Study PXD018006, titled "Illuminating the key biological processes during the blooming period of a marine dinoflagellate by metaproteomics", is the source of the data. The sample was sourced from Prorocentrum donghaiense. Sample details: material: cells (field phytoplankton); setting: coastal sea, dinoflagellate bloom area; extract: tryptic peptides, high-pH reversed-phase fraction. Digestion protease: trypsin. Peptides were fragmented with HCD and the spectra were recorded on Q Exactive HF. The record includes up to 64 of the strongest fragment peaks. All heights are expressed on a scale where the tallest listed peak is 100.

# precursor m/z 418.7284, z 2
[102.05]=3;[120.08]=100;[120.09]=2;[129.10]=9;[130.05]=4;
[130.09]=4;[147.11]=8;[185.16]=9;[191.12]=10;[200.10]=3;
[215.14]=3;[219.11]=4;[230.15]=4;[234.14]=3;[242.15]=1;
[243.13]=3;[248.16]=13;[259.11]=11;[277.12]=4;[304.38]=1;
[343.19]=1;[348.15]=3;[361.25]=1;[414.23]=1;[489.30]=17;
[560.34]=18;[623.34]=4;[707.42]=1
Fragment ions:
147.11 y1 +K
248.16 y2 +T
361.25 y3 +L
489.30 y5 +AG
560.34 y6 +A
130.05 b1 +[Acetyl]-S
277.12 b2 +F
348.15 b3 +A
129.10 y1-H2O
130.09 y1-NH3
230.15 y2-H2O
259.11 b2-H2O
102.05 a1
191.12 internal-FA-CO
200.10 internal-AAG
215.14 internal-LT
219.11 internal-FA
242.15 internal-AGL
343.19 internal-AGLT
120.08 immonium F
Sequence: [Acetyl]-SFAAGLTK (almost certain)
Modifications: acetylation on the N-terminus | Chemical formula: C38H61N9O12 | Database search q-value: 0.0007 | Protein match: Uncharacterized protein (PCOR1329_LOCUS55968, A0ABN9VA30) | Position in protein: 2-9 | Order taken from the database: A4-G5